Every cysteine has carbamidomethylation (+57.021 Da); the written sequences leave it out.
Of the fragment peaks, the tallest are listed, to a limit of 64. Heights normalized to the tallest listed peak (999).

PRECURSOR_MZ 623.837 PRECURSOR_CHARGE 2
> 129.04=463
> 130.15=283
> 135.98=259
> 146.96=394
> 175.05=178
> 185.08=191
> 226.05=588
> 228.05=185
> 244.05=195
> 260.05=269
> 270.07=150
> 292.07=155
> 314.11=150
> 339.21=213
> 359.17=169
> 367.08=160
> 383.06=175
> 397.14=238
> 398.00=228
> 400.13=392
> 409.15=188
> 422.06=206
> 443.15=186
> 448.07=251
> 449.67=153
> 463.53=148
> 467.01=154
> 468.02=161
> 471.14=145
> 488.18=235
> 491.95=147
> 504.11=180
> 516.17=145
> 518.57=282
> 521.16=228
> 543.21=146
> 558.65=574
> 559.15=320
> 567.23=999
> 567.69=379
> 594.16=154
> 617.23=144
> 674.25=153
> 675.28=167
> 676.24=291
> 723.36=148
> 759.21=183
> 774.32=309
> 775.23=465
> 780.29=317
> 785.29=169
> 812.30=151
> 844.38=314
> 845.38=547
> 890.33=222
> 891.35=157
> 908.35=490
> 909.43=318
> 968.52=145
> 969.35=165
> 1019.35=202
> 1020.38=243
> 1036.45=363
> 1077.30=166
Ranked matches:
1. IPQQYEEVLK: 0.99
Theoretical neutral mass: 1245.6605 Da | Share of listed intensity explained: 35% | Bond coverage: 9 of 9 | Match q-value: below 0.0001 | Organism: Trichodesmium erythraeum | Neutral mass: 1245.659 Da | Stretches of unproven order: none
Identified fragments:
> 129.04=463 "y1-H2O"
> 130.15=283 "unknown"
> 135.98=259 "imm. Y"
> 146.96=394 "y1"
> 175.05=178 "unknown"
> 185.08=191 "unknown"
> 226.05=588 "unknown"
> 228.05=185 "unknown"
> 244.05=195 "unknown"
> 260.05=269 "y2"
> 270.07=150 "unknown"
> 292.07=155 "unknown"
> 314.11=150 "unknown"
> 339.21=213 "b3"
> 359.17=169 "y3"
> 367.08=160 "unknown"
> 383.06=175 "unknown"
> 397.14=238 "unknown"
> 398.00=228 "unknown"
> 400.13=392 "unknown"
> 409.15=188 "unknown"
> 422.06=206 "unknown"
> 443.15=186 "unknown"
> 448.07=251 "unknown"
> 449.67=153 "unknown"
> 463.53=148 "unknown"
> 467.01=154 "b4"
> 468.02=161 "unknown"
> 471.14=145 "y4-NH3"
> 488.18=235 "y4"
> 491.95=147 "unknown"
> 504.11=180 "unknown"
> 516.17=145 "unknown"
> 518.57=282 "unknown"
> 521.16=228 "unknown"
> 543.21=146 "unknown"
> 558.65=574 "unknown"
> 559.15=320 "unknown"
> 567.23=999 "y9(2+)"
> 567.69=379 "unknown"
> 594.16=154 "unknown"
> 617.23=144 "y5"
> 674.25=153 "unknown"
> 675.28=167 "unknown"
> 676.24=291 "unknown"
> 723.36=148 "unknown"
> 759.21=183 "b6"
> 774.32=309 "unknown"
> 775.23=465 "unknown"
> 780.29=317 "y6"
> 785.29=169 "unknown"
> 812.30=151 "unknown"
> 844.38=314 "unknown"
> 845.38=547 "unknown"
> 890.33=222 "y7-H2O"
> 891.35=157 "unknown"
> 908.35=490 "y7"
> 909.43=318 "y7 iso1"
> 968.52=145 "unknown"
> 969.35=165 "b8-H2O"
> 1019.35=202 "y8-NH3"
> 1020.38=243 "unknown"
> 1036.45=363 "y8"
> 1077.30=166 "unknown"

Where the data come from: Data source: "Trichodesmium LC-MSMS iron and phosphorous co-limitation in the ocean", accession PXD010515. The biological material was derived from Trichodesmium erythraeum IMS101. Conditions of this sample: strain: IMS101. The protein sample was treated with trypsin for digestion. The mass spectrometer used for acquisition was Orbitrap Fusion. Expect fragment mass errors of up to 0.5 m/z.